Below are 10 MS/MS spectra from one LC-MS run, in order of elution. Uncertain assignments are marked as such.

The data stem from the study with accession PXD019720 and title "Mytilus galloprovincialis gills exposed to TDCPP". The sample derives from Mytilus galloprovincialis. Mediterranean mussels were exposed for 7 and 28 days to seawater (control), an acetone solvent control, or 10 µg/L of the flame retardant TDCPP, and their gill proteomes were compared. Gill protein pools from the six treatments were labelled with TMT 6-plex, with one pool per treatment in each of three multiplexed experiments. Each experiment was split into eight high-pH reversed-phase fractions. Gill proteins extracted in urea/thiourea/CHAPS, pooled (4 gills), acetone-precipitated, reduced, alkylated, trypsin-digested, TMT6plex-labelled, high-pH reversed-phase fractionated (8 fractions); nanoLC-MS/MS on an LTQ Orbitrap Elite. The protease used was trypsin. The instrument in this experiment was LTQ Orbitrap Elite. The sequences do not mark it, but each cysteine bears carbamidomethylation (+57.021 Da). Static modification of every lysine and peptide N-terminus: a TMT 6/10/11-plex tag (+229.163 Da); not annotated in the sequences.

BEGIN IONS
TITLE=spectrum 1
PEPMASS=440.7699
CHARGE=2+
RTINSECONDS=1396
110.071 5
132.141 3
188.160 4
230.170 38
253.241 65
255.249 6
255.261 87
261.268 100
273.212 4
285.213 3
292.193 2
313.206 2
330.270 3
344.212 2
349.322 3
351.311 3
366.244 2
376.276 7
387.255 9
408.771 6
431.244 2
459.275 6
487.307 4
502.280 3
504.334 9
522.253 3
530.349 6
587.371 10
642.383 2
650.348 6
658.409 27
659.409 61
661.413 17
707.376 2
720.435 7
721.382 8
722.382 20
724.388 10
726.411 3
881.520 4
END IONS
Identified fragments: -
Peptide matches: unidentified

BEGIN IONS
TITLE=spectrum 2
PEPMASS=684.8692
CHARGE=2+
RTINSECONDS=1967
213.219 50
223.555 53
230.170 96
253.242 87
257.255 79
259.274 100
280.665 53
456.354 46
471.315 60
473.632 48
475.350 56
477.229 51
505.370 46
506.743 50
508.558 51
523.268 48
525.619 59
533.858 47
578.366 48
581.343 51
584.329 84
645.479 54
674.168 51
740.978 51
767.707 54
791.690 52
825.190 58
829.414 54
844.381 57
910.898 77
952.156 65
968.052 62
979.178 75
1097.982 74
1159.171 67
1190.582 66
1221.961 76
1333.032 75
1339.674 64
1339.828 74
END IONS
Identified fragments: -
Peptide matches: none found

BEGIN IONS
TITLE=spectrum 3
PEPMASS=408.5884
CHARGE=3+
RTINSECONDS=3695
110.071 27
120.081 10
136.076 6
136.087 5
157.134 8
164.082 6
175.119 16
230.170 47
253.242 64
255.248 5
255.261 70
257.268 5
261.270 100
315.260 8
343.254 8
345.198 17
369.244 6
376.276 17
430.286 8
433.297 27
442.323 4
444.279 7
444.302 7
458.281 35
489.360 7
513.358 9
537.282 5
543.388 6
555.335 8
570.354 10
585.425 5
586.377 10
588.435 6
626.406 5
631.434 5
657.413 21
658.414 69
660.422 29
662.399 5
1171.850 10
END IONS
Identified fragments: 376.276 = y1 +K; 433.297 = y2 +G; 570.354 = y3 +H; 345.198 = b1 +D; 458.281 = b2 +I; 555.335 = b3 +P; 430.286 = a2; 110.071 = imm(H); 230.170 = intact tag
Peptide matches:
1. DIPVHGK (85%)
Bond coverage: 6 of 6
Stretches of unproven order: none

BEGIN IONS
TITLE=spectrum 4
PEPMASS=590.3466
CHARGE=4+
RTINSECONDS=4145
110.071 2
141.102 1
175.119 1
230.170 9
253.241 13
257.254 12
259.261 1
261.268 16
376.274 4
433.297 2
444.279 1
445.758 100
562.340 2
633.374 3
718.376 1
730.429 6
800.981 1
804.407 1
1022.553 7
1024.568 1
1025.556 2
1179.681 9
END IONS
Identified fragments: 376.274 = y1 +K; 433.297 = y2 +G; 562.340 = y3 +E; 633.374 = y4 +A; 730.429 = y5 +P; 1179.681 = precursor++; 230.170 = intact tag
Peptide matches:
1. KDKEDEPVPAEGK (90%)
Bond coverage: 5 of 12
Protein match: Myosin heavy chain 6/7 (MGAL_10B051510, A0A8B6GIC2)
Species: Mytilus galloprovincialis
Stretches of unproven order: K1-V8

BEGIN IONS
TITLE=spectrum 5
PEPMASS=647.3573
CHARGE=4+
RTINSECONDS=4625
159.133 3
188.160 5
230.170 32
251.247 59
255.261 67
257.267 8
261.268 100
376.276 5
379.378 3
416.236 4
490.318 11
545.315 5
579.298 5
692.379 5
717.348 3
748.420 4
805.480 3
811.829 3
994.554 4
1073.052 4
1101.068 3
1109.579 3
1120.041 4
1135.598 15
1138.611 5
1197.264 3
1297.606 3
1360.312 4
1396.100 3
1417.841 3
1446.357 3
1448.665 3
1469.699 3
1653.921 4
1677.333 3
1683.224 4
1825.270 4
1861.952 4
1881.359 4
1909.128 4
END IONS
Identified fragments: 376.276 = y1 +K; 490.318 = y2 +N; 416.236 = b2 +GE; 579.298 = b3 +Y; 692.379 = b4 +I; 230.170 = intact tag
Peptide matches:
1. GEYIKTDDEDKDNK (90%)
Bond coverage: 5 of 13
Stretches of unproven order: G1-E2, K5-D12

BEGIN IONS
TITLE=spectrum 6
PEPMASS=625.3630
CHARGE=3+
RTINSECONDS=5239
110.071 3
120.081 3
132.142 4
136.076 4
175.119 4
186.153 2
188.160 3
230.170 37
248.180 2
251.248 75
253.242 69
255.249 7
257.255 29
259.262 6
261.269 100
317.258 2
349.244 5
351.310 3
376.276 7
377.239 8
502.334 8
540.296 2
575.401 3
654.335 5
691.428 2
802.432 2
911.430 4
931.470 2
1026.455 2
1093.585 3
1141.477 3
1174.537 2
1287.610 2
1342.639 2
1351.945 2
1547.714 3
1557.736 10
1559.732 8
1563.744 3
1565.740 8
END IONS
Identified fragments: 175.119 = y1 +R; 502.334 = y4 +LIT; 802.432 = y7 +NAD; 931.470 = y8 +E; 230.170 = intact tag
Peptide matches:
1. KIQDENADLITR (70%)

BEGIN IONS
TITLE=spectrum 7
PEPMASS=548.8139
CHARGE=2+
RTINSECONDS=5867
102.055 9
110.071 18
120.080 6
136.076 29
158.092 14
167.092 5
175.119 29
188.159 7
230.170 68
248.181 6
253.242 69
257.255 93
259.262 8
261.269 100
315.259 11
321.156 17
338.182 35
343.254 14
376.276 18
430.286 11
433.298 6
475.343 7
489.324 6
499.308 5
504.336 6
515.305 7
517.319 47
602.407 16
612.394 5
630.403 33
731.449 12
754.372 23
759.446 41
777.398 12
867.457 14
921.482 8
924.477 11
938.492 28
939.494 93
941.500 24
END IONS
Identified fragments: 175.119 = y1 +R; 338.182 = y2 +Y; 754.372 = y6; 343.254 = b1 +L; 430.286 = b2 +S; 517.319 = b3 +S; 630.403 = b4 +L; 759.446 = b5 +E; 158.092 = y1-NH3; 321.156 = y2-NH3; 499.308 = b3-H2O; 612.394 = b4-H2O; 315.259 = a1; 489.324 = a3; 602.407 = a4; 731.449 = a5; 102.055 = imm(E); 136.076 = imm(Y); 230.170 = intact tag
Peptide matches:
1. LSSLEYR (90%)
Bond coverage: 6 of 6
Stretches of unproven order: none

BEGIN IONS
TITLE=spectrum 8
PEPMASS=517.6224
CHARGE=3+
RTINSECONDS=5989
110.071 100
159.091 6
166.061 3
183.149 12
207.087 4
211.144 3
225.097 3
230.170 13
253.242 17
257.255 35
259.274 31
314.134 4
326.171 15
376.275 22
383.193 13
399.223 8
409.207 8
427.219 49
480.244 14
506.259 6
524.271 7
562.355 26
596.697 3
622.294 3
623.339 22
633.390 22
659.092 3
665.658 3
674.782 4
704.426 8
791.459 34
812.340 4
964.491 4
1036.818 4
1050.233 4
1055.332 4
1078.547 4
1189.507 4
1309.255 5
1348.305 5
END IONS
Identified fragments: -
Peptide matches: not identified

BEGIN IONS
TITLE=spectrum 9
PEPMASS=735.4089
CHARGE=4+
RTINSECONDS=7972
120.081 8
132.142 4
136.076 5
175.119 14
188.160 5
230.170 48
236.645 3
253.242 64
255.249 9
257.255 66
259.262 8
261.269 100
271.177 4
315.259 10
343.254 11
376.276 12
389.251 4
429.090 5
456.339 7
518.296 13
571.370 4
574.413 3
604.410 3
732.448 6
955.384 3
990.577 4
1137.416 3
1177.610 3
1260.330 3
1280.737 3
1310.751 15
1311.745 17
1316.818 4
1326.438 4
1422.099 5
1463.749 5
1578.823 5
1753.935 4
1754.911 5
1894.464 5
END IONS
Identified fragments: 175.119 = y1 +R; 389.251 = y3 +TI; 518.296 = y4 +E; 990.577 = y6 +KD; 343.254 = b1 +I; 456.339 = b2 +L; 732.448 = b4 +FE; 271.177 = y2-NH3; 315.259 = a1; 120.081 = imm(F); 230.170 = intact tag
Peptide matches:
1. ILFEEKEQECLAKDETIR (90%)
Bond coverage: 7 of 17
Protein match: Calponin-homology (CH) domain-containing protein (MGAL_10B066555, A0A8B6CJY6)
Species: Mytilus galloprovincialis
Stretches of unproven order: F3-E4, E5-A12, K13-D14, T16-I17

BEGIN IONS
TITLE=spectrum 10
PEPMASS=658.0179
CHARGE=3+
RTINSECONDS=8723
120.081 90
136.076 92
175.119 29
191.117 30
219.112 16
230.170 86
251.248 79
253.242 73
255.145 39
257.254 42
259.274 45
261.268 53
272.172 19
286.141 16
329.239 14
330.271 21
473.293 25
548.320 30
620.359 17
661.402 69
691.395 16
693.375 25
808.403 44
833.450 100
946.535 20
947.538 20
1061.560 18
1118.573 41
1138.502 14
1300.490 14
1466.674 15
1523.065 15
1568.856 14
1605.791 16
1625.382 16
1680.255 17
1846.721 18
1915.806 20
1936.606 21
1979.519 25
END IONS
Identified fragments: -
Peptide matches: unknown